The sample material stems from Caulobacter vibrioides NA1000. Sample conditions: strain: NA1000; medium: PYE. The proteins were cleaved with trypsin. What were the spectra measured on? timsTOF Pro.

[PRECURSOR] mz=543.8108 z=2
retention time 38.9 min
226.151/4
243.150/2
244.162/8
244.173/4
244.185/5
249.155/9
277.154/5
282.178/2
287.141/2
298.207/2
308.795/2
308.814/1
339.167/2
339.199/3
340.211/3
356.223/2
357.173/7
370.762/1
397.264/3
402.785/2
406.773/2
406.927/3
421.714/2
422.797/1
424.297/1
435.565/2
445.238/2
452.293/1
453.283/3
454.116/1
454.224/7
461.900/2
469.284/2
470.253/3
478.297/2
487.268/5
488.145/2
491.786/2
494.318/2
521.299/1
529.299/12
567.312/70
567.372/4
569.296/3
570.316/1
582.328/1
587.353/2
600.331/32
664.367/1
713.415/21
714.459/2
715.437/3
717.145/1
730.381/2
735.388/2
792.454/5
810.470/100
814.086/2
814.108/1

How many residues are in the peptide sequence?
It has 10 residues.

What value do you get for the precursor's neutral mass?
Computed: 1085.607 Da. Method: (m/z − 1.00728) × 2.

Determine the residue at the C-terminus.
That is lysine (K).

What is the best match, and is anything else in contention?
LYPLAGLDPK [near certain]

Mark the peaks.
810.47 [y8], 567.31 [int(PLAGLD)], 600.33 [y6], 713.42 [y7], 529.30 [y5], 249.16 [a2], 244.16 [y2], 357.17 [int(AGLD)], 487.27 [y9 2+], 277.15 [b2], 792.45 [y8-H2O], 339.20 [int(PLAG)], 469.28 [b4-H2O], 282.18 [int(PLA)], 582.33 [y6-H2O]

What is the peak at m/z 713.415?
The signal at m/z 713.415 is annotated y7: the last 7 residues (LAGLDPK), charge 1+.

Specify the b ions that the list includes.
b2.

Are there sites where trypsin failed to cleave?
None present.

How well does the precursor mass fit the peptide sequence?
Error in ppm: -4.6 (calculated m/z 543.8133).